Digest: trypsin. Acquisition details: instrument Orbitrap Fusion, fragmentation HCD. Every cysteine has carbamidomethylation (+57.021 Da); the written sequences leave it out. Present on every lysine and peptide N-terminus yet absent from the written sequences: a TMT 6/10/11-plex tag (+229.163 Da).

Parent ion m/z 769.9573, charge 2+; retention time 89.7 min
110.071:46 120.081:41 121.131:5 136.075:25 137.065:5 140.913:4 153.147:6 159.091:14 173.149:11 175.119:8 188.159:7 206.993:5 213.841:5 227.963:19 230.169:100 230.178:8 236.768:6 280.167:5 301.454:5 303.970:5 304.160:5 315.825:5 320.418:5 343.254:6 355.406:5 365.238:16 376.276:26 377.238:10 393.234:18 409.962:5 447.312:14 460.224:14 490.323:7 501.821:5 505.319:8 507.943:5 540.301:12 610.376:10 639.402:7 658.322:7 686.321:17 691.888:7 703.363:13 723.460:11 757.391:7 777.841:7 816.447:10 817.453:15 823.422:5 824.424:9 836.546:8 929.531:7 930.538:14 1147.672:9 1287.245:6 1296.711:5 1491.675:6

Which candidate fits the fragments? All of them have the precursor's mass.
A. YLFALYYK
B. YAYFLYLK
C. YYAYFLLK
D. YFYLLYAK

The answer is D.

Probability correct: 99%
Assigned peaks:
imm F	120.08
imm Y	136.08
tag ion	230.17
a1+	365.24
y1+	376.28
b1+	393.23
y2+	447.31
b2+	540.30
y3+	610.38
b3+	703.36
y4+	723.46
b4+	816.45
y5+	836.55
b5+	929.53